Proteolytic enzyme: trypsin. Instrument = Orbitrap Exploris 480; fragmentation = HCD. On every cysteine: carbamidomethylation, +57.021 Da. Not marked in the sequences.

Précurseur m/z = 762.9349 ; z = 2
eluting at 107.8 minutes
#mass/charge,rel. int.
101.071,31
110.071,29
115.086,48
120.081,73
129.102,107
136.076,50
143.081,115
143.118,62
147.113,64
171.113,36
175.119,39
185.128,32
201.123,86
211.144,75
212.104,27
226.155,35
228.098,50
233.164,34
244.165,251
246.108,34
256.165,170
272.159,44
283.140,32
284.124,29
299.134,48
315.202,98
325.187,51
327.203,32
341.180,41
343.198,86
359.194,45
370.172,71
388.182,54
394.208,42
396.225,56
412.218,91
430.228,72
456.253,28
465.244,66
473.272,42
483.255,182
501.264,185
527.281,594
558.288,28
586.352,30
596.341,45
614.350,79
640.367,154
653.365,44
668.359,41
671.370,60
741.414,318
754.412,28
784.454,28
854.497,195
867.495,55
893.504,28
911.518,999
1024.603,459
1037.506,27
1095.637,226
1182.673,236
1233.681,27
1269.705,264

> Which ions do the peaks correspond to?
y1 (147.113) | y2 (244.165) | y3 (315.202) | y5 (527.281) | y6 (640.367) | y7 (741.414) | y8 (854.497) | y9 (911.518) | y10 (1024.603) | y12 (1182.673) | y13 (1269.705) | b2 (143.081) | b3 (256.165) | b4 (343.198) | b5 (430.228) | b6 (501.264) | b7 (614.350) | b8 (671.370) | b9 (784.454) | b12 (1095.637) | y1-H2O (129.102) | y2-H2O (226.155) | y9-H2O (893.504) | b4-H2O (325.187) | b5-H2O (412.218) | b6-H2O (483.255) | b7-H2O (596.341) | b8-H2O (653.365) | b10-H2O (867.495) | a2 (115.086) | a6 (473.272) | a7 (586.352) | int. LG-CO (143.118) | int. LG (171.113) | int. AL (185.128) | int. LS (201.123) | int. LP (211.144) | int. SSA-H2O (228.098) | int. SSA (246.108) | int. ALS (272.159) | int. PDA (284.124) | int. ALSS (359.194)

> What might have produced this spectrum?
AALSSALGLTLPDAPK
P(correct): 0.99
Also possible: -

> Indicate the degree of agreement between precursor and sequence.
m/z (calc) = 762.9352; error = -0.4 ppm.